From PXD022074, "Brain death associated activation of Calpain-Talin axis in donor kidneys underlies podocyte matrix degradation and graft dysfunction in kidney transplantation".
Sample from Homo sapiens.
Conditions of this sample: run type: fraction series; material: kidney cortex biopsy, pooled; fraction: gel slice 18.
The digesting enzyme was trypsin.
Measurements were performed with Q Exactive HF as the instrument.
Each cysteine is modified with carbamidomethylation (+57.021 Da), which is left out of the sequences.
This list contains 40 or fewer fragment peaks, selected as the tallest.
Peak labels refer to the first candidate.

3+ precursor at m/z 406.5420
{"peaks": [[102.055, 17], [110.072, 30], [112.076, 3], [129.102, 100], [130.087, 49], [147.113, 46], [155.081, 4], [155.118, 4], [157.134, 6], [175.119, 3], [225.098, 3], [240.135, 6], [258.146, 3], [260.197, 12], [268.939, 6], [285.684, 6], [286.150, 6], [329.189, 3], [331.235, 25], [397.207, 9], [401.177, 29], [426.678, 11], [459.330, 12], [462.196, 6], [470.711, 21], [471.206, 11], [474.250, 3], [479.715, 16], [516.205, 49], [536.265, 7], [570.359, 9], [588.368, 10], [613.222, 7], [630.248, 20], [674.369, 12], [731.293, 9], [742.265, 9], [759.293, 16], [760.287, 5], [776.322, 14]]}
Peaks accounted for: imm E at 102.055, y1-H2O at 129.102, y1-NH3 at 130.087, y1 at 147.113, EK-H2O internal at 240.135, EK internal at 258.146, y2 at 260.197, y5-H2O++ at 285.684, b2 at 286.150, y3 at 331.235, b3 at 401.177, y4 at 459.330, b8-H2O++ at 470.711, b8-NH3++ at 471.206, b8++ at 479.715, b4 at 516.205, y5-H2O at 570.359, y5 at 588.368, b5-NH3 at 613.222, b5 at 630.248, a6 at 731.293, b6-NH3 at 742.265, b6 at 759.293
Candidate sequences:
1) [Acetyl]-RSDDNEKALK [probable]
PTMs: acetylation on the N-terminus | Monoisotopic mass: 1216.6048 Da | Mass error: -0.5 ppm | Matched intensity: 79% | Bond coverage: 8 of 9 | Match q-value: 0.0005 | Species: Homo sapiens | Measured neutral mass: 1216.604 Da | Order not fixed by the main ion series: R1-S2